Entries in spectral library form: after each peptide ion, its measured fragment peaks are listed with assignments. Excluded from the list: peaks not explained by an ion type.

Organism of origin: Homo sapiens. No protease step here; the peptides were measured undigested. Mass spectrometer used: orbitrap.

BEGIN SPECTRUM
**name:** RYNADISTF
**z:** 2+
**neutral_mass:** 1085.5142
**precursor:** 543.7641
MZ	Rel. Int.	assignment
86.10	34	imm. L/I
88.04	2	imm. D
120.08	29	imm. F
136.08	18	imm. Y
161.09	4	int. ST-28
166.09	41	y1
171.08	4	int. ST-18
189.09	7	int. ST
249.12	4	y2-18
267.13	21	y2
434.22	2	b3
505.25	8	b4
603.25	4	b5-17
620.28	100	b5
705.37	2	a6
733.36	26	b6
792.40	7	a7
802.38	29	b7-18
820.39	19	b7
903.43	5	b8-18
921.45	9	b8
END SPECTRUM
Confidence in the match: high, 99%